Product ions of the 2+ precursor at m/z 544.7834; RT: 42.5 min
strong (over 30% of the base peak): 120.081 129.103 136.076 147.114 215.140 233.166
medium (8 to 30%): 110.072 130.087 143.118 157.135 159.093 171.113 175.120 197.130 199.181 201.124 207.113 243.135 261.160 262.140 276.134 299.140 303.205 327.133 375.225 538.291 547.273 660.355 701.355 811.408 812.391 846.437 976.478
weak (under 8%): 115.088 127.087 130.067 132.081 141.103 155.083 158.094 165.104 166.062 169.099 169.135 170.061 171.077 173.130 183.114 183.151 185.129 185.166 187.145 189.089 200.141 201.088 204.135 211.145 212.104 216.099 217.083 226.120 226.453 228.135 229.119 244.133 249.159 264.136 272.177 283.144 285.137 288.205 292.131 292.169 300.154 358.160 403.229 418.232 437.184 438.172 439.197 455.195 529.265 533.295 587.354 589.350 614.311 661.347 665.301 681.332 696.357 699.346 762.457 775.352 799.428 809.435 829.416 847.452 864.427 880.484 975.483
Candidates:
  LEWIEDGVK (95%)
  LEWLEDGVK (5%)
Formula: C50H77N11O16 | Calculated monoisotopic mass: 1087.5550 Da | Error: -2.5 ppm | Intensity explained: 24% | Bonds covered: 7 of 8 | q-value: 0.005
Peak assignments (first sequence): 129.103 = y1-H2O, 147.114 = y1, 215.140 = a2, 159.093 = imm(W), 130.087 = y1-NH3, 846.437 = y7, 660.355 = y6, 243.135 = b2, 547.273 = y5, 303.205 = y3, 829.416 = y7-NH3, 529.265 = y5-H2O, 418.232 = y4, 975.483 = y8

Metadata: The protease used was trypsin. The data were collected using HCD fragmentation.